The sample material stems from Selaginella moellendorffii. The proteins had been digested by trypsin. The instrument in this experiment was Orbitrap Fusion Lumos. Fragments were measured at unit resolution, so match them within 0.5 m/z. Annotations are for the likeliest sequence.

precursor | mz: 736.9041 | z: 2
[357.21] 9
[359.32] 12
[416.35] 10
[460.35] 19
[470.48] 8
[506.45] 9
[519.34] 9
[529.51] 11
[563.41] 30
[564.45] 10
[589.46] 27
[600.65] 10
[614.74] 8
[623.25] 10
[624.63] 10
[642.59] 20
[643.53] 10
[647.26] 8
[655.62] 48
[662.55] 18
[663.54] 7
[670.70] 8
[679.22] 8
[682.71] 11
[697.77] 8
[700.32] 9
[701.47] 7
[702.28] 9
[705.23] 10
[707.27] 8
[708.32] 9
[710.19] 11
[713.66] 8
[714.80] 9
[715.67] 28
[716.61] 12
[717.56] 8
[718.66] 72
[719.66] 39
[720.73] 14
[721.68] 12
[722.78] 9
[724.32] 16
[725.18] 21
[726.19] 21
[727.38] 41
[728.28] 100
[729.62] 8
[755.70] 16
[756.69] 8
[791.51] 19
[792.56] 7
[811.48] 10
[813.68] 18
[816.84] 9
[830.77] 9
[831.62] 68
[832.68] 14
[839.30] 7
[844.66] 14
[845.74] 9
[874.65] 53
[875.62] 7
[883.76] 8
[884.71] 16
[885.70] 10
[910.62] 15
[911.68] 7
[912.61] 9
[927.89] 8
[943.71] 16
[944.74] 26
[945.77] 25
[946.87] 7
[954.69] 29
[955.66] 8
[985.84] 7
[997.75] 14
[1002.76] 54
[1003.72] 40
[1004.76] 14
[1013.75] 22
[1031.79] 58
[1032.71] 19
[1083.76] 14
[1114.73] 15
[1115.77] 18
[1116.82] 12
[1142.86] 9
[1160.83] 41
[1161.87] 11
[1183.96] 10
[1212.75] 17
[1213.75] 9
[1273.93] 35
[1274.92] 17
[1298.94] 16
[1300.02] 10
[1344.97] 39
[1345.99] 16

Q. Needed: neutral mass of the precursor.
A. (m/z − 1.00728) × 2 = 1471.794 Da.

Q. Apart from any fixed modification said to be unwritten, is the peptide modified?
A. No.

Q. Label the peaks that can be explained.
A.
- 460.35: y4
- 589.46: y5 +E
- 718.66: y6 +E
- 831.62: y7 +L
- 944.74: y8 +L
- 1031.79: y9 +S
- 1160.83: y10 +E
- 1273.93: y11 +I
- 1344.97: y12 +A
- 529.51: b5
- 642.59: b6 +L
- 755.70: b7 +L
- 884.71: b8 +E
- 1013.75: b9 +E
- 1183.96: b11 +GI
- 1298.94: b12 +D
- 624.63: b6-H2O
- 614.74: a6
- 985.84: a9
- 728.28: precursor-H2O(2+)
- 643.53: b6 M+1
- 719.66: y6 M+1
- 756.69: b7 M+1
- 832.68: y7 M+1
- 885.70: b8 M+1
- 1032.71: y9 M+1
- 1161.87: y10 M+1
- 1274.92: y11 M+1
- 1300.02: b12 M+1
- 1345.99: y12 M+1

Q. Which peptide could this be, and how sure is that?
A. KAIESLLEEGIDR (prob. 0.99)

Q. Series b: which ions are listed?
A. b5, b6, b7, b8, b9, b11 and b12.

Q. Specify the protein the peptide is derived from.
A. Uncharacterized protein (SELMODRAFT_138880, D8TG98), residues 45 to 57; the same sequence is also encoded elsewhere (other genes: 2).